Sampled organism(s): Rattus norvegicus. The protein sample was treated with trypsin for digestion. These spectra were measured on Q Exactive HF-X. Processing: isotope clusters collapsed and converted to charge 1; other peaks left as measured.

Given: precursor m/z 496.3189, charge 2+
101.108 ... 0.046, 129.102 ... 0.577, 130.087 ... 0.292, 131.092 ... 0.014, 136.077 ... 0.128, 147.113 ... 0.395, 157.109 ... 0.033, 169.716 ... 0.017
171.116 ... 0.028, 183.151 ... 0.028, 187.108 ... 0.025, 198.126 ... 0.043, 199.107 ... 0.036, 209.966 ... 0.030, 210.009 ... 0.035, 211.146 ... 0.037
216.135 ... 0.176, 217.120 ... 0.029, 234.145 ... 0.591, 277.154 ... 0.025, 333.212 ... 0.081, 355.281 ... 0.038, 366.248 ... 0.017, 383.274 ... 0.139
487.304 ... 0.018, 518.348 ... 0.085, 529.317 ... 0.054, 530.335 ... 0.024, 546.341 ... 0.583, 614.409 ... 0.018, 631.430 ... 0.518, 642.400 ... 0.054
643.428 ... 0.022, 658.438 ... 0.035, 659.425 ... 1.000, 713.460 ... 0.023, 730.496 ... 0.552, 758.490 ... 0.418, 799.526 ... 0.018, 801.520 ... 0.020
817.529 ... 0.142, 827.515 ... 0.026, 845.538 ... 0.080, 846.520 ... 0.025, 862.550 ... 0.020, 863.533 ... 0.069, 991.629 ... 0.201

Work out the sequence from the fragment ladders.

Precursor m/z 496.3189, charge 2+, neutral mass 990.623 Da.

y series, C-terminal residue first, counted from water plus a proton (19.018):
y1 147.113: +128.095 = K
y2 234.145: +87.032 = S
y3 333.212: +99.067 = V
Step from the last y ion to MH+: 658.42 = an unread stretch

The b-ion series, read from the N-terminus, with a start of 1.007 (one proton):
b(n) 383.274: +382.267 = an unread stretch
b(n) 546.341: +163.067 = Y
b(n) 659.425: +113.084 = L/I
b(n) 758.490: +99.065 = V
b(n) 845.538: +87.048 = S
Beyond the last b ion, up to the whole peptide (MH+, less water): 128.08 = K

Combined: [382.267 Da]YLVSK. These steps give only the mass of each gap. Any L could be I.

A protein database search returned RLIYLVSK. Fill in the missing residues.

382.267 Da is RLI, whose residues add up to 382.269.
Whole peptide: calculated 990.623 Da, measured 990.623.

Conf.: 0.99
Peaks accounted for: 147.11 y1+, 234.15 y2+, 333.21 y3+, 383.27 b3+, 546.34 b4+, 659.43 b5+, 758.49 b6+, 845.54 b7+, 129.10 y1-H2O+, 130.09 y1-NH3+, 216.14 y2-H2O+, 217.12 y2-NH3+, 817.53 y7-H2O+, 366.25 b3-NH3+, 529.32 b4-NH3+, 642.40 b5-NH3+, 827.52 b7-H2O+, 355.28 a3+, 518.35 a4+, 631.43 a5+, 730.50 a6+, 991.63 precursor+, 187.11 internal VS, 277.15 internal IY, 101.11 imm K, 136.08 imm Y, 131.09 y1-NH3+ isotope